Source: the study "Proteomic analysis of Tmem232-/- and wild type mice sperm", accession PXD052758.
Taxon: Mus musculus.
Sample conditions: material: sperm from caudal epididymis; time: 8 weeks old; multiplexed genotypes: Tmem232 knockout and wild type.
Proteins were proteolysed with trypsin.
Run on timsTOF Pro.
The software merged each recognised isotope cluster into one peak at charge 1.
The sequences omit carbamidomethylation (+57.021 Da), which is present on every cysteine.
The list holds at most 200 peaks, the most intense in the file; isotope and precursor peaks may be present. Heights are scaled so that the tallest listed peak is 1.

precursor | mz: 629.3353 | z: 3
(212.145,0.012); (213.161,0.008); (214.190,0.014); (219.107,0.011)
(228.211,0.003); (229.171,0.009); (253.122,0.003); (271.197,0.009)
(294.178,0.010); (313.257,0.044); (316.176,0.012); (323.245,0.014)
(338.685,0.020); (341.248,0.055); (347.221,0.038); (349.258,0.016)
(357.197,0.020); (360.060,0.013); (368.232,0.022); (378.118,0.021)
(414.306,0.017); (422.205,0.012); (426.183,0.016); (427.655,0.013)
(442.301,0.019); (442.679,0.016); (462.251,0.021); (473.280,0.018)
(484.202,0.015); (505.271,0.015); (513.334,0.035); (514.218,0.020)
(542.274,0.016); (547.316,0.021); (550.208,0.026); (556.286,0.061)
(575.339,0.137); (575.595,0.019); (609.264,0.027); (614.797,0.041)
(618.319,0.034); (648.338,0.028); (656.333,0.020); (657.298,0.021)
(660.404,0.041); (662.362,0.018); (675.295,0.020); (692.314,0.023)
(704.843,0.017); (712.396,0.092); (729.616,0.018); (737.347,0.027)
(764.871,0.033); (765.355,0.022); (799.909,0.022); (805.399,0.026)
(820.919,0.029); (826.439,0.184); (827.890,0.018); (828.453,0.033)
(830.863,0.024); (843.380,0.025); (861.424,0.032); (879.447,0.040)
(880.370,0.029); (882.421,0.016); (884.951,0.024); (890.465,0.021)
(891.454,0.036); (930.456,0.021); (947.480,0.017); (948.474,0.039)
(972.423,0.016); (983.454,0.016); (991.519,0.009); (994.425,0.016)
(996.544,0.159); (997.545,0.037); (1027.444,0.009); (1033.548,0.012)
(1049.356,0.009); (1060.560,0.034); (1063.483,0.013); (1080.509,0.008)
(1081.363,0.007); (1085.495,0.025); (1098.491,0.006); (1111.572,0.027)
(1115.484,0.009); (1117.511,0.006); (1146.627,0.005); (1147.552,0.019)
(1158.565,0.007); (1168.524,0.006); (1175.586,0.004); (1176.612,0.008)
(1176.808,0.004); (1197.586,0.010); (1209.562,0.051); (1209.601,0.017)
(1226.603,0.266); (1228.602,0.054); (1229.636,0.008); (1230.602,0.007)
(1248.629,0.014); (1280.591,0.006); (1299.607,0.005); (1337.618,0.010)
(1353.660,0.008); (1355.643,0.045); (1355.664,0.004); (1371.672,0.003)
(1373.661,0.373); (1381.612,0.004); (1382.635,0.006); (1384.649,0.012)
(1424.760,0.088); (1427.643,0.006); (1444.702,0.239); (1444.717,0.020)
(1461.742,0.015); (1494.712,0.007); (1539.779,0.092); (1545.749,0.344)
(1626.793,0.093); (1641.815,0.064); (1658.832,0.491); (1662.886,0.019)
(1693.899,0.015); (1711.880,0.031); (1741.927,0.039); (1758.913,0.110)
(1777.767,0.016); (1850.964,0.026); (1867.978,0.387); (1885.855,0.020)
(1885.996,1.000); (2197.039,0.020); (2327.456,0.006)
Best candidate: KVITAFN(deam)DGLNHLDSLK
Posterior probability: 0.99
Theoretical neutral mass: 1884.9945 Da
Bonds covered: 15 of 16
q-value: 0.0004
Precursor neutral mass: 1884.984 Da
Matched peaks: 213.161 = VI internal | 313.257 = a3 | 323.245 = b3-H2O | 341.248 = b3 | 347.221 = y3 | 414.306 = a4 | 442.301 = b4 | 462.251 = y4 | 513.334 = b5 | 556.286 = y10++ | 575.339 = y5 | 656.333 = b12++ | 660.404 = b6 | 712.396 = y6 | 764.871 = y14-NH3++ | 805.399 = b15-NH3++ | 820.919 = y15-H2O++ | 826.439 = y7 | 879.447 = y16++ | 890.465 = b8 | 930.456 = b9-NH3 | 947.480 = b9 | 996.544 = y9 | 997.545 = y9 isotope | 1060.560 = b10 | 1111.572 = y10 | 1209.562 = y11-NH3 | 1226.603 = y11 | 1355.643 = y12-H2O | 1373.661 = y12 | 1424.760 = b13 | 1444.702 = y13 | 1539.779 = b14 | 1545.749 = y14 | 1626.793 = b15 | 1641.815 = y15-NH3 | 1658.832 = y15 | 1885.996 = parent